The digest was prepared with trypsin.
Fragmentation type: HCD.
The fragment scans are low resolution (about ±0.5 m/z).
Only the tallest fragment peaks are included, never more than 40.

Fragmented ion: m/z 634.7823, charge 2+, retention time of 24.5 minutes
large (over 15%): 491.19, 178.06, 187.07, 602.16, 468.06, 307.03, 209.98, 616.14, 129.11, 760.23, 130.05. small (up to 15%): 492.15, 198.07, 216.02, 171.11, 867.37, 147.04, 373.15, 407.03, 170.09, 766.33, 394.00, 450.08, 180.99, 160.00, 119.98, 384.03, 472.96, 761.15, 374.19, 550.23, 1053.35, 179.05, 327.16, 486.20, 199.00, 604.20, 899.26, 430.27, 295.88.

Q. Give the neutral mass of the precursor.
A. Result 1267.550 Da; calc: (m/z − 1.00728) × 2.

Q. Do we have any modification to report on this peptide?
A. Yes, this peptide carries carbamidomethylation on C10.

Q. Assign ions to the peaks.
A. 119.98 F immonium, 129.11 y1-H2O, 147.04 y1, 198.07 b2-H2O, 216.02 b2, 307.03 y2, 384.03 b4-H2O, 394.00 y3, 486.20 b5-NH3, 491.19 y4, 492.15 y4 isotope, 602.16 y5-NH3, 760.23 b7-H2O, 761.15 b7-H2O isotope, 766.33 y6, 867.37 y7, 1053.35 y9

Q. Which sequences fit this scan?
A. QSGETFQPSC[+57.0215]K [0.99]

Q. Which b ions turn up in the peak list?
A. b2.

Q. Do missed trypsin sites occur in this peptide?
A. Zero.